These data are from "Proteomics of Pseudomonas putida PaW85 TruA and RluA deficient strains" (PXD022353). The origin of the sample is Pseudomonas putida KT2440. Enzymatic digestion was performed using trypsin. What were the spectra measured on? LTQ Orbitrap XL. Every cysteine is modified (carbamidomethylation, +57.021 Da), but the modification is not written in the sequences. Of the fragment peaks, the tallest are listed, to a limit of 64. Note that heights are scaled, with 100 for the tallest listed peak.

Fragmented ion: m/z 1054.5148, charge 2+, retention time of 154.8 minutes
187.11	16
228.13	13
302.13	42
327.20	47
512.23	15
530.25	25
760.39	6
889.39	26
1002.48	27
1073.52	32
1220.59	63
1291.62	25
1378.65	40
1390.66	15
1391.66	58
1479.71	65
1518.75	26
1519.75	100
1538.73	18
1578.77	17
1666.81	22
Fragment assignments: 187.11 [b2], 228.13 [int(LN)], 302.13 [b3], 512.23 [b5-H2O], 530.25 [b5], 889.39 [y7], 1002.48 [y8], 1073.52 [y9], 1220.59 [y10], 1291.62 [y11], 1378.65 [y12], 1479.71 [y13], 1578.77 [y14]
Interpretation: SVDVEVTSAFALNQEQQDK (secure)
Modifications: none
Molecular formula: C89H142N24O35
Calculated mass: 2107.0069 Da
Mass error: +3.8 ppm
Intensity explained: 58%
Backbone bonds with an ion: 10 of 18
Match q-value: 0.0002
Species: Pseudomonas putida